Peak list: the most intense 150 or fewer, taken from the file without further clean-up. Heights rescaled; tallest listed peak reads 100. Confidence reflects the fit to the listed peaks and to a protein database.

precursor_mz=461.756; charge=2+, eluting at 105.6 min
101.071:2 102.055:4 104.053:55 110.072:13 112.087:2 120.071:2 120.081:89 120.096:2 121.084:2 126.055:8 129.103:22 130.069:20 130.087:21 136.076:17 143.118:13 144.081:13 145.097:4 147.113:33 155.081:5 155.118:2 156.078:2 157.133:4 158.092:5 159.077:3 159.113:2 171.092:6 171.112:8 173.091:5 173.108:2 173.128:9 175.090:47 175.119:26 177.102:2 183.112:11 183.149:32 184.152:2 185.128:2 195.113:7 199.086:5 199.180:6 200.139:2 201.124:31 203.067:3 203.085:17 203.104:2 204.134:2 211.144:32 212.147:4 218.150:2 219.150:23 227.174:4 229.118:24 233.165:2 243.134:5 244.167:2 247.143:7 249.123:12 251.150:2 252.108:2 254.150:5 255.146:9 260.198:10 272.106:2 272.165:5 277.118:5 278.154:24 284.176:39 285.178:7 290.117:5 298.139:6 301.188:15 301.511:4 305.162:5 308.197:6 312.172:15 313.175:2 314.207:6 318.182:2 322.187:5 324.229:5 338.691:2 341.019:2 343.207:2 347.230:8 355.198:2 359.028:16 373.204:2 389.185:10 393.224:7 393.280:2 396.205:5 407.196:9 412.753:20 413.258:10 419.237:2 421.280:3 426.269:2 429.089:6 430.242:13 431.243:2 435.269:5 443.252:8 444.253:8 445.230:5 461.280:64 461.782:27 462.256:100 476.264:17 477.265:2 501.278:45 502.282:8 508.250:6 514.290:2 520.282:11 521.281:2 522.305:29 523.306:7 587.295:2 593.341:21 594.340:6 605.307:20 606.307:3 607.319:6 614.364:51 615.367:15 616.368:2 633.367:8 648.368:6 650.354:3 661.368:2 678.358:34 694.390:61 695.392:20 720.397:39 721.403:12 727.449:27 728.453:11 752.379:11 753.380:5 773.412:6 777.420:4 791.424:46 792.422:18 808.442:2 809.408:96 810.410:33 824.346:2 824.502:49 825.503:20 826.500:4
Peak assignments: 175.119 is y1 | 322.187 is y2 | 435.269 is y3 | 522.305 is y4 | 593.341 is y5 | 694.390 is y6 | 809.408 is y7 | 229.118 is b2 | 158.092 is y1-NH3 | 305.162 is y2-NH3 | 338.691 is y6-H2O²⁺ | 396.205 is y7-H2O²⁺ | 201.124 is a2 | 112.087 is imm(R-NH3) | 120.081 is imm(F) | 121.084 is imm(F) 13C | 523.306 is y4 13C | 594.340 is y5 13C | 695.392 is y6 13C | 810.410 is y7 13C
Suggested sequence: IDTASLFR, good, 90%
Mods: none; Cleavages seen: 7 of 7; Cleavage: one end was not made by the enzyme; Residues whose order the peaks leave open: none

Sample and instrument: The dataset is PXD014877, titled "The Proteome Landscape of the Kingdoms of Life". Enzymatic digestion was performed using trypsin. Recorded with HCD fragmentation (instrument: Q Exactive).